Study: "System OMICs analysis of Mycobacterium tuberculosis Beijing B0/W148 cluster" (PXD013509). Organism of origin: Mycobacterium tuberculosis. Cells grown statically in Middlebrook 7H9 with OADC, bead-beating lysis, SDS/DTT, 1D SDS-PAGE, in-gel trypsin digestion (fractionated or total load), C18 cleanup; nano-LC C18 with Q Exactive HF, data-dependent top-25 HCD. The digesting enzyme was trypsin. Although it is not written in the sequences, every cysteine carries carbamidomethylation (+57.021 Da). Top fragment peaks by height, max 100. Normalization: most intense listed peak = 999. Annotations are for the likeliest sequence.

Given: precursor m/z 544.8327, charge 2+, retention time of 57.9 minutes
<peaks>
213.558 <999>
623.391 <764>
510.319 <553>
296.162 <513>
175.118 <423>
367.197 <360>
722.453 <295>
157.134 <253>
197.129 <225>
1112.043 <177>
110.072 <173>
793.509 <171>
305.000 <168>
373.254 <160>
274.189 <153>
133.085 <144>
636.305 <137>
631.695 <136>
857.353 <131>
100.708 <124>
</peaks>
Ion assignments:
m/z 175.118: y1
m/z 274.189: y2
m/z 373.254: y3
m/z 510.319: y4
m/z 623.391: y5
m/z 722.453: y6
m/z 793.509: y7
m/z 296.162: b3
m/z 367.197: b4
m/z 197.129: a2
m/z 110.072: imm. H
Peptide: [-17.0265]-QLAAVLHVVR
Reliability: 99%
Theoretical neutral mass: 1087.6502 Da | Cleavages seen: 7 of 9 | Species: Mycobacterium tuberculosis | Order not fixed by the main ion series: Q1-A3